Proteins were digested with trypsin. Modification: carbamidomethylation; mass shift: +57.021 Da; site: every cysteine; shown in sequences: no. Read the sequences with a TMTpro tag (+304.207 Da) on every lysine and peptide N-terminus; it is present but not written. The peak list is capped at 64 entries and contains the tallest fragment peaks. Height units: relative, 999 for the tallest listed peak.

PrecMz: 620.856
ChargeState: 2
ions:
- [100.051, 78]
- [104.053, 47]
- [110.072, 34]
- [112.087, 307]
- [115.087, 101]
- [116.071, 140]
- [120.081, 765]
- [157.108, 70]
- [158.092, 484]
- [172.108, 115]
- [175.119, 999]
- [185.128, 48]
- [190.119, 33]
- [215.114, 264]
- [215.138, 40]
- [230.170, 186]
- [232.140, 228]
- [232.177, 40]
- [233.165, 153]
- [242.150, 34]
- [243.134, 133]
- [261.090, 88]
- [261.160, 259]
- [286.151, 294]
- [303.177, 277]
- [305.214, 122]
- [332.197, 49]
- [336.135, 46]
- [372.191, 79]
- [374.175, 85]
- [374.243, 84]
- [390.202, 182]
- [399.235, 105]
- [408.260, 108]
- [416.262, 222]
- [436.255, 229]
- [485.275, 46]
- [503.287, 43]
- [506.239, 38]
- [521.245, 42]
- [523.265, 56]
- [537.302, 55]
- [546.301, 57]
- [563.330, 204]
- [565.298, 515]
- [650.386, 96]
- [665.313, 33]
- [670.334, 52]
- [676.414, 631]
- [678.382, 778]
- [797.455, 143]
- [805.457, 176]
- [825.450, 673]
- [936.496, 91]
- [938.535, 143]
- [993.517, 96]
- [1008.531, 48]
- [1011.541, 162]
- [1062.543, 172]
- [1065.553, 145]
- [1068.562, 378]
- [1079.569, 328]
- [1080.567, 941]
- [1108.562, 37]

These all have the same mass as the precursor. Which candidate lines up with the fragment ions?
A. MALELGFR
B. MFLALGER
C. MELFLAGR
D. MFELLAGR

Answer: C

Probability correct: 99%
Peak labels: 104.053 imm(M), 112.087 imm(R-NH3), 120.081 imm(F), 157.108 y1-H2O, 158.092 y1-NH3, 175.119 y1, 185.128 LA internal, 215.114 y2-NH3, 215.138 EL-CO internal, 232.140 y2, 233.165 LF-CO internal, 242.150 LAG internal, 243.134 EL internal, 261.160 LF internal, 286.151 y3-NH3, 303.177 y3, 305.214 cleaved tag, 332.197 FLA internal, 372.191 ELF-H2O internal, 374.243 LFL internal, 390.202 ELF internal, 399.235 y4-NH3, 408.260 a1, 416.262 y4, 436.255 b1, 503.287 ELFL internal, 537.302 a2, 546.301 y5-NH3, 563.330 y5, 565.298 b2, 650.386 a3, 676.414 y6, 678.382 b3, 797.455 a4, 805.457 y7, 825.450 b4, 938.535 b5